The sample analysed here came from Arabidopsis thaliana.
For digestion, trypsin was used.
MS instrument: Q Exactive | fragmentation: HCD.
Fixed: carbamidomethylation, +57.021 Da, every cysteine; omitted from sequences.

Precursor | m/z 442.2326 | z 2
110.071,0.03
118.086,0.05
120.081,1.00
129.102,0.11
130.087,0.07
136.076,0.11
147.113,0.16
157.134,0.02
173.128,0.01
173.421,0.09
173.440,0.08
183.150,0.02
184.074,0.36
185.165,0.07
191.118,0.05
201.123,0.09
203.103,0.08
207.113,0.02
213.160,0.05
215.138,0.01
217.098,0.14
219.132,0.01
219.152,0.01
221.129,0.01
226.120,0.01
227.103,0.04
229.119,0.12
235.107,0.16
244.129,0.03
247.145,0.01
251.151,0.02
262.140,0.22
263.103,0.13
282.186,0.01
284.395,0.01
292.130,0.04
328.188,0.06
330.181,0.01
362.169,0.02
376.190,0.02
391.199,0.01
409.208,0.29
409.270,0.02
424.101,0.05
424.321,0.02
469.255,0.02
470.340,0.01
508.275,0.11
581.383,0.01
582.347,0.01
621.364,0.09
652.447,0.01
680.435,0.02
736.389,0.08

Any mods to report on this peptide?
None.

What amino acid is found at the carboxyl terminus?
Residue: lysine (K).

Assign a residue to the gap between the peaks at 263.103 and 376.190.
The match is leucine or isoleucine (L/I): gap 113.087, residue mass 113.084.

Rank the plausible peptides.
FDLVFDK - 0.99

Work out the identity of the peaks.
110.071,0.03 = unassigned
118.086,0.05 = unassigned
120.081,1.00 = F immonium
129.102,0.11 = y1-H2O
130.087,0.07 = y1-NH3
136.076,0.11 = unassigned
147.113,0.16 = y1
157.134,0.02 = unassigned
173.128,0.01 = unassigned
173.421,0.09 = unassigned
173.440,0.08 = unassigned
183.150,0.02 = unassigned
184.074,0.36 = unassigned
185.165,0.07 = int LV-CO
191.118,0.05 = unassigned
201.123,0.09 = int DL-CO
203.103,0.08 = unassigned
207.113,0.02 = unassigned
213.160,0.05 = int LV
215.138,0.01 = unassigned
217.098,0.14 = unassigned
219.132,0.01 = unassigned
219.152,0.01 = unassigned
221.129,0.01 = unassigned
226.120,0.01 = unassigned
227.103,0.04 = unassigned
229.119,0.12 = int DL
235.107,0.16 = a2
244.129,0.03 = y2-H2O
247.145,0.01 = int VF
251.151,0.02 = unassigned
262.140,0.22 = y2
263.103,0.13 = b2
282.186,0.01 = unassigned
284.395,0.01 = unassigned
292.130,0.04 = unassigned
328.188,0.06 = int DLV
330.181,0.01 = unassigned
362.169,0.02 = int VFD
376.190,0.02 = b3
391.199,0.01 = y3-H2O
409.208,0.29 = y3
409.270,0.02 = unassigned
424.101,0.05 = unassigned
424.321,0.02 = unassigned
469.255,0.02 = unassigned
470.340,0.01 = unassigned
508.275,0.11 = y4
581.383,0.01 = unassigned
582.347,0.01 = unassigned
621.364,0.09 = y5
652.447,0.01 = unassigned
680.435,0.02 = unassigned
736.389,0.08 = y6

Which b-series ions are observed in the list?
b2 and b3.

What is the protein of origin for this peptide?
Histone deacetylase HDT2 (HDT2, Q56WH4), residues 67 to 73; number of other genes with the same peptide: 3.

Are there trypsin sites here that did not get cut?
No site was missed.

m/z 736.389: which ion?
That peak, m/z 736.389, is y6: the last 6 residues (DLVFDK), charge 1+.